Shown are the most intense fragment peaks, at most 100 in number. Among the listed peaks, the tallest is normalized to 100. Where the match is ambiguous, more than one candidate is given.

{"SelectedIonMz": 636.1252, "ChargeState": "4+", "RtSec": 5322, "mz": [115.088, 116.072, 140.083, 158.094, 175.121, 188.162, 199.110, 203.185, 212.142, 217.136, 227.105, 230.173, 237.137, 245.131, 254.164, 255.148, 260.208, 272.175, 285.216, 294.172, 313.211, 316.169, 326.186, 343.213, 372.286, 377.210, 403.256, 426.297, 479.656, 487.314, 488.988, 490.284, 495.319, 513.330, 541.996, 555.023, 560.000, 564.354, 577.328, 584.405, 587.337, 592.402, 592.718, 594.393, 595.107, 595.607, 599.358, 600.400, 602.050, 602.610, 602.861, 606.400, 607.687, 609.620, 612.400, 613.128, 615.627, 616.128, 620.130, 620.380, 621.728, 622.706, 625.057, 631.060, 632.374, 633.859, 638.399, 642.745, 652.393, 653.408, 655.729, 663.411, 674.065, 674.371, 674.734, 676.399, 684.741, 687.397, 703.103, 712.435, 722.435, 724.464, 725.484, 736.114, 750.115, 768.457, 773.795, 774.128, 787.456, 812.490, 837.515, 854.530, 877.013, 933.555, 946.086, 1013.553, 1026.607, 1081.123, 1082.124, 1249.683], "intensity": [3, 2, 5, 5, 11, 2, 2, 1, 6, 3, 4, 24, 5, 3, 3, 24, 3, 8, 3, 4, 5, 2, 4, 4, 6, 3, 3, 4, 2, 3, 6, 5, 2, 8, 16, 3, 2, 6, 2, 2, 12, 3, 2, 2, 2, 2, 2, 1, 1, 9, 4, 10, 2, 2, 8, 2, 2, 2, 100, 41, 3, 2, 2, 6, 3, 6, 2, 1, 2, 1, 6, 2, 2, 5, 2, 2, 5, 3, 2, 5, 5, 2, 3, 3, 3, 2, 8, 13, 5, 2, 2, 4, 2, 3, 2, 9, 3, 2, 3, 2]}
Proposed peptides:
1. [TMT6plex]-M[Oxidation]LSVIEK[TMT6plex]PRPELSPFAPR, probability 99%
Chemical formula: C110[13C]8H195N27[15N]2O30S
Theoretical neutral mass: 2540.4554 Da
Precursor mass error: +6.4 ppm
Share of listed intensity explained: 64%
Backbone bonds with an ion: 14 of 17
Source protein: Polyribonucleotide nucleotidyltransferase (pnp, B8FR00)
Position in protein: 542-559
Organism: Desulfitobacterium hafniense
Measured neutral mass: 2540.472 Da
Fragment assignments:
mz,ion
158.094,y(1)-NH3
175.121,y(1)
230.173,tag ion
254.164,y(2)-H2O
255.148,y(2)-NH3
272.175,y(2)
294.172,y(5)++
316.169,internal-PFA
326.186,y(3)-NH3
343.213,y(3)
377.210,b(1)
426.297,b(2)-CH4SO
490.284,y(4)
513.330,b(3)-CH4SO
541.996,y(12)+++
577.328,b(3)
587.337,y(5)
600.400,internal-IEK[TMT6plex]
612.400,b(4)-CH4SO
620.130,p-CH4SO++++
620.380,p-CH4SO++++ isotope
622.706,y(14)+++
633.859,y(11)++
638.399,b(7)++
652.393,b(13)+++
655.729,y(15)+++
674.371,y(6)
676.399,b(4)
684.741,b(14)+++
722.435,y(17)+++
725.484,b(5)-CH4SO
787.456,y(7)
812.490,y(12)++
854.530,b(6)-CH4SO
877.013,y(13)++
933.555,y(14)++
1013.553,y(9)
1026.607,b(14)++
1249.683,y(11)-NH3

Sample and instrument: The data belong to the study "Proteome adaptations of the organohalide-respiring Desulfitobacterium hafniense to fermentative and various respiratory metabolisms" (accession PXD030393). Sample from Desulfitobacterium hafniense DCB-2. Protease used: trypsin. Which instrument and fragmentation? Orbitrap Fusion Lumos and HCD.